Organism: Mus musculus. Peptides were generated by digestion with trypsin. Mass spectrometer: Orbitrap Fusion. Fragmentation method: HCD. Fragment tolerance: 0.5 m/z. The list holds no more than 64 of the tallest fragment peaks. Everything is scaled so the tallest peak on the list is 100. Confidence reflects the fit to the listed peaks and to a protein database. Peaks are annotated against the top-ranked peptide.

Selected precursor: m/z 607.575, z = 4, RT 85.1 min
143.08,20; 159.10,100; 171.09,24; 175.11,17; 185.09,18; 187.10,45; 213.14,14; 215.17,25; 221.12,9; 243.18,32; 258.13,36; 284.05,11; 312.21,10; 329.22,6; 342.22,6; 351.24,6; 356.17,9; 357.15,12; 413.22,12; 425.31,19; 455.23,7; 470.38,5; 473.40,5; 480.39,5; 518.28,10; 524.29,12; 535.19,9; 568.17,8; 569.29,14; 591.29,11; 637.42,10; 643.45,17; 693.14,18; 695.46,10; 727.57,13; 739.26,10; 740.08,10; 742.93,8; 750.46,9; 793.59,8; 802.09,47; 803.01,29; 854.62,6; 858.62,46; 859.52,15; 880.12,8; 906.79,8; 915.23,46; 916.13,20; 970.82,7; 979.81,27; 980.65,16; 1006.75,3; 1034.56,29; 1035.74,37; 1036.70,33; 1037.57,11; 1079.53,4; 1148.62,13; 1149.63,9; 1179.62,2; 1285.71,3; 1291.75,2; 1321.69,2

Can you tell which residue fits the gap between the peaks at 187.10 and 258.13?
The peaks are 71.03 apart, matching alanine (A) with residue mass 71.04.

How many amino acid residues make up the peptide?
The peptide is 22 residues long.

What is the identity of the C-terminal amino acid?
R (arginine).

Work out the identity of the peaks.
a2 at 159.10; y1 at 175.11; b2 at 187.10; y3++ at 213.14; b3 at 258.13; y2 at 312.21; a4 at 329.22; b4 at 357.15; b8++ at 413.22; y3 at 425.31; b5 at 470.38; y4 at 524.29; y14+++ at 535.19; y5 at 637.42; y11++ at 643.45; y12++ at 693.14; y13++ at 750.46; y14++ at 802.09; y15++ at 858.62; y16++ at 915.23; y17++ at 979.81; y9 at 1034.56; y18++ at 1035.74; y10 at 1148.62; y10 isotope at 1149.63; y11 at 1285.71

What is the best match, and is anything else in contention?
SVAVLELICDVHNPGQDLVIHR
ID confidence: 99%
Alternative assignments: none

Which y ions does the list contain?
y1, y2, y3, y4, y5, y9, y10, y11, y12, y13, y14, y15, y16, y17 and y18.

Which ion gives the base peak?
m/z 159.10, ion a2, the first 2 residues (SV), charge 1+, minus CO.

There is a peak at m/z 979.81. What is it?
m/z 979.81, ion y17++, the last 17 residues (ELICDVHNPGQDLVIHR), charge 2+.

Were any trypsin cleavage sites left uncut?
No missed cleavages.